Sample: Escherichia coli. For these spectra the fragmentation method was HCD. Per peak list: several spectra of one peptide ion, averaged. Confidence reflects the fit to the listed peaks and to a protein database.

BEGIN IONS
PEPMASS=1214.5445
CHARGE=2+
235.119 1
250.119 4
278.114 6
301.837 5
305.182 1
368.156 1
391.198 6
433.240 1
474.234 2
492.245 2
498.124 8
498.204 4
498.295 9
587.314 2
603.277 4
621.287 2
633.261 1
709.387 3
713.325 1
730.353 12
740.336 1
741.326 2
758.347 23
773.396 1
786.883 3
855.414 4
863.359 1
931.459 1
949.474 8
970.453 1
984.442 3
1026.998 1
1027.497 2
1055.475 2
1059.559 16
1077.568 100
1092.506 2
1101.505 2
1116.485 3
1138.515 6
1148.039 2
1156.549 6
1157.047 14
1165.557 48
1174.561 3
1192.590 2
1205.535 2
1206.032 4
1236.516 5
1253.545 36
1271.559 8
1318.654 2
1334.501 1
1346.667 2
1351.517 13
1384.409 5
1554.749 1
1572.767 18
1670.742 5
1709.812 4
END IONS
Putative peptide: NYLTEHPEAT[Phospho]DPRDYLQSAK
Confidence: 99%
Competing matches: nothing close
Chemical formula: C102H155N28O39P | Calculated monoisotopic mass: 2427.0744 Da | Intensity explained: 78% | Bond coverage: 12 of 19 | Protein match: D-tagatose-1,6-bisphosphate aldolase subunit GatY (gatY, P0C8J6) | Residues whose order the peaks leave open: N1-Y2, P7-E8, P12-D14, Y15-L16, S18-K20
Fragment annotation: y9 = 1077.57, prec-H3PO4 2+ = 1165.56, b11-H3PO4 = 1253.55, b6 = 758.35, y14-H3PO4 = 1572.77, y9-H2O = 1059.56, b11 = 1351.52, a6 = 730.35, b3 = 391.20, b10-H3PO4 = 1138.52, b2 = 278.11, y14 = 1670.74, b5-H2O = 603.28, a2 = 250.12, prec-NH3 2+ = 1206.03, y15-H3PO4 = 1709.81, y6 = 709.39, y14-H3PO4 2+ = 786.88, b8 = 984.44, b9 = 1055.48, b19-H3PO4 2+ = 1092.51, y10 = 1192.59, b5 = 621.29, b4 = 492.25, y12-H3PO4 = 1346.67, a9 = 1027.50, b6-NH3 = 741.33, prec-H2O 2+ = 1205.54, b4-H2O = 474.23, HP internal = 235.12, PRDYLQ internal = 773.40, b11-NH3 = 1334.50, b6-H2O = 740.34, TEH internal = 368.16, y18-H3PO4 2+ = 1027.00, y4 = 433.24, y3 = 305.18, y17-H3PO4 2+ = 970.45